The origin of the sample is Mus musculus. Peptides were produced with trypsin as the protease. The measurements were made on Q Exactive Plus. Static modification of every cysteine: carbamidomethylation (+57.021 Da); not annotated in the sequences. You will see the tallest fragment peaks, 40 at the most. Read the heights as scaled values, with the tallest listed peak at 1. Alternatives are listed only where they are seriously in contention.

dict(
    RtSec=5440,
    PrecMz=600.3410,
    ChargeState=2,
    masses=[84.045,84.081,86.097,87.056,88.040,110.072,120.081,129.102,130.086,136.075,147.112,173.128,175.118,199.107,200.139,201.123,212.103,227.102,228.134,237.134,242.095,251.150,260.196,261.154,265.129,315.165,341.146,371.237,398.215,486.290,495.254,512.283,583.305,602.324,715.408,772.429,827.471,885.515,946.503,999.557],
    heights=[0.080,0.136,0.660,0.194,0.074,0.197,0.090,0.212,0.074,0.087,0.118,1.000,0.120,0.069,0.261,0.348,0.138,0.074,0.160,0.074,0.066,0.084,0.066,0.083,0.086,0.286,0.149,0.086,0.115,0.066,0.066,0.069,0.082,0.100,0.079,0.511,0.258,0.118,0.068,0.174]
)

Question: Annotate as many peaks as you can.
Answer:
84.081  immonium K-NH3
86.097  immonium L/I
87.056  immonium N
129.102  y1-H2O
130.086  y1-NH3
147.112  y1
173.128  a2
200.139  IN-CO internal
201.123  b2
228.134  IN internal
261.154  y2
315.165  b3
602.324  y5
715.408  y6
772.429  y7
885.515  y8
999.557  y9

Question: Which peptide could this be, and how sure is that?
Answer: SINLGLNNLNK
Probability: 99%

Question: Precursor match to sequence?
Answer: From the calculated m/z, 600.3408, an error of +0.4 ppm follows.

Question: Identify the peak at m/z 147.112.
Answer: The ion y1 gives the peak at m/z 147.112; it corresponds to the last residue (K), charge 1+.

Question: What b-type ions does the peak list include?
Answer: b2 and b3.

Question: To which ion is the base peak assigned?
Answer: At m/z 173.128: a2, corresponding to the first 2 residues (SI), charge 1+, minus CO.